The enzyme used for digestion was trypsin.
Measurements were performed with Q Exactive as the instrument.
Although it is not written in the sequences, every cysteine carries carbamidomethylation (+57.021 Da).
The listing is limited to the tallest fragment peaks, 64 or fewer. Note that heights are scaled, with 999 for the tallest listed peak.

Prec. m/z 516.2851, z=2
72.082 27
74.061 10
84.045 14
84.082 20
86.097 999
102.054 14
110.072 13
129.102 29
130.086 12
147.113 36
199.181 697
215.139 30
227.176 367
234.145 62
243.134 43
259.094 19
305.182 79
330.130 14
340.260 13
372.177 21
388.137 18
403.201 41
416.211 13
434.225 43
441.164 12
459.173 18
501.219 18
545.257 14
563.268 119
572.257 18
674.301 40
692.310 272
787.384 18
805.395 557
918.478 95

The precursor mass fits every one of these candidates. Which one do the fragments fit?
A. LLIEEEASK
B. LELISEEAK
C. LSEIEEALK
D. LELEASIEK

A
b and y ion matches: 11 for A, 4 for B, 3 for C and 3 for D.

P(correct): 0.99
Explained peaks: y1 +K (147.113), y2 +S (234.145), y3 +A (305.182), y4 +E (434.225), y5 +E (563.268), y6 +E (692.310), y7 +I (805.395), y7(2+) (403.201), y8 +L (918.478), b2 +LL (227.176), b3 +I (340.260), y1-H2O (129.102), y1-NH3 (130.086), y4-H2O (416.211), y5-H2O (545.257), y6-H2O (674.301), y7-H2O (787.384), a2 (199.181), int(IE-CO) (215.139), int(IE) (243.134), int(EE) (259.094), int(EEA) (330.130), int(IEE) (372.177), int(EEE) (388.137), int(EEEA) (459.173), int(IEEE) (501.219), immonium E-H2O (84.045), immonium K-NH3 (84.082), immonium L/I (86.097), immonium E (102.054)